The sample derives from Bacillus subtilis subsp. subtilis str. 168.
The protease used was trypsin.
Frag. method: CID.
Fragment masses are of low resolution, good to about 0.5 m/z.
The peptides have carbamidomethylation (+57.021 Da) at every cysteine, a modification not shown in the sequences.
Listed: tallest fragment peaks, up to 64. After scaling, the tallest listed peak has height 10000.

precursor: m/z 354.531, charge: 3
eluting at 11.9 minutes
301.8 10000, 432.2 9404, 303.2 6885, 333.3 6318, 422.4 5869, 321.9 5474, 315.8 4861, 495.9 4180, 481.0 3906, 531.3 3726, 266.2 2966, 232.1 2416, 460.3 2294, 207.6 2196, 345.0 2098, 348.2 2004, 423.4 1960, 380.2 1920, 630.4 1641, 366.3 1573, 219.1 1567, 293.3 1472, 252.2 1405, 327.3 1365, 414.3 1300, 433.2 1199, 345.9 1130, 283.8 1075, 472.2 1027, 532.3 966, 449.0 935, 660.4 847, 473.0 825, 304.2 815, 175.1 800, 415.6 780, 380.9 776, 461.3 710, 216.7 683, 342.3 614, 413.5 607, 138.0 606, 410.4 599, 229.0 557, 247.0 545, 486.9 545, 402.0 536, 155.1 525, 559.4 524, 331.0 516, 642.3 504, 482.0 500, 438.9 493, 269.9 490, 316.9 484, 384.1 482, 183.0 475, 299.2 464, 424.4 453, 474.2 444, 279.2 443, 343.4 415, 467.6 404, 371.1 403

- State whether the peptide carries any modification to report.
  Yes, the following: oxidation on M2.

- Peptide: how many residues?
  10 amino acid residues.

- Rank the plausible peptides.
  AM(ox)KLAVEAGR
Match confidence: very strong

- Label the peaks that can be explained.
  175.1 -> y1; 232.1 -> y2; 303.2 -> y3; 432.2 -> y4; 216.7 -> y4++; 301.8 -> y6++; 422.4 -> y8++; 495.9 -> y9++; 219.1 -> b2; 460.3 -> b4; 630.4 -> b6; 315.8 -> b6++; 380.2 -> b7++; 266.2 -> y5++ or b5++; 531.3 -> y5 or b5; 433.2 -> y4 13C; 461.3 -> b4 13C

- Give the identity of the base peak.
  m/z 301.8 corresponds to y6++, i.e. the last 6 residues (AVEAGR), charge 2+.

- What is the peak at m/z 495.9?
  The signal at m/z 495.9 is annotated y9++: the last 9 residues (MKLAVEAGR), charge 2+.

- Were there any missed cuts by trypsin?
  1: after K3.

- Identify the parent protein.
  Thiazole synthase (thiG, O31618), residues 222 to 231.